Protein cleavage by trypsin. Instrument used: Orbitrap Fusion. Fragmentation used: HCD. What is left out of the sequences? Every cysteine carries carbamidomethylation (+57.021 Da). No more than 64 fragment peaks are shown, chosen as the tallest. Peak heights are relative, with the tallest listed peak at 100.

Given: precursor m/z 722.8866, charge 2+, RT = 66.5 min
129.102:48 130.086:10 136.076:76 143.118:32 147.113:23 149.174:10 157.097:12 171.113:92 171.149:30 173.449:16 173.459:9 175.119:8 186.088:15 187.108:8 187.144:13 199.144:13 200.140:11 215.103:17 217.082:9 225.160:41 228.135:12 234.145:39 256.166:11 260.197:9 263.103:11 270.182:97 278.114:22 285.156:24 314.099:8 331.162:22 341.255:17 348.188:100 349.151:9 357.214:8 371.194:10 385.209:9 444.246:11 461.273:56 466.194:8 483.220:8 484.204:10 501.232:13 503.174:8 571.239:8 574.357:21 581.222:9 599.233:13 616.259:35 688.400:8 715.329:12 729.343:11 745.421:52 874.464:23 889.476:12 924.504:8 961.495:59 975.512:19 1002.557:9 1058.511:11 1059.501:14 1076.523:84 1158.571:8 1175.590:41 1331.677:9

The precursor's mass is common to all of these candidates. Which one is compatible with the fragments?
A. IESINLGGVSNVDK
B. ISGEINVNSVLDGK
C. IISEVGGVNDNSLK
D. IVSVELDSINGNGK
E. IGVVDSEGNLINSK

(E)

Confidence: 99%
Fragment ions:
* 348.188 = y3+
* 270.182 = b3+
* 171.113 = b2+
* 1076.523 = y10+
* 961.495 = y9+
* 461.273 = y4+
* 745.421 = y7+
* 129.102 = y1-H2O+
* 1175.590 = y11+
* 234.145 = y2+
* 143.118 = a2+
* 171.149 = VV-CO internal
* 285.156 = GNL internal
* 147.113 = y1+
* 874.464 = y8+
* 331.162 = y3-NH3+
* 574.357 = y5+
* 215.103 = VD internal
* 1059.501 = y10-NH3+
* 199.144 = VV internal
* 228.135 = NL internal
* 157.097 = GV internal
* 256.166 = GVV internal
* 1058.511 = y10-H2O+
* 444.246 = y4-NH3+
* 200.140 = NL-CO internal
* 130.086 = y1-NH3+
* 371.194 = GVVD internal
* 1331.677 = y13+
* 217.082 = SE internal
* 187.108 = VD-CO internal
* 1158.571 = y11-NH3+
* 688.400 = y6+